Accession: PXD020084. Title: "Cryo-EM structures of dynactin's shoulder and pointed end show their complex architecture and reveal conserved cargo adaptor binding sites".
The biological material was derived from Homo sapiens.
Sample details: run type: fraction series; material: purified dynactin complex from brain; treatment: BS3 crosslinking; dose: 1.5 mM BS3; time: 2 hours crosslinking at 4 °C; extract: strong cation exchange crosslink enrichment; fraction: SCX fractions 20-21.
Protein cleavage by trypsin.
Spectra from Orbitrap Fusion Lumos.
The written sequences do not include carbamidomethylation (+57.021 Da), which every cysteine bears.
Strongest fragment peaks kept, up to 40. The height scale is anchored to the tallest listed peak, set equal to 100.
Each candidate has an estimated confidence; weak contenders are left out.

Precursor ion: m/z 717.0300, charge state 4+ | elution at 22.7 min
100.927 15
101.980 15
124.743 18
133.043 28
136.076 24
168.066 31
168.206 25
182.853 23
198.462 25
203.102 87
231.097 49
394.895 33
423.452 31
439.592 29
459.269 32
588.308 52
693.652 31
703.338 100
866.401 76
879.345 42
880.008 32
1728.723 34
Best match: TECEACNCHGKAEECYYDENVAR (tentative, 60%)
Peak identities: [(703.338, "y6"), (203.102, "a2"), (866.401, "y7"), (588.308, "y5"), (231.097, "b2"), (459.269, "y4"), (133.043, "imm. C(cam)"), (136.076, "imm. Y")]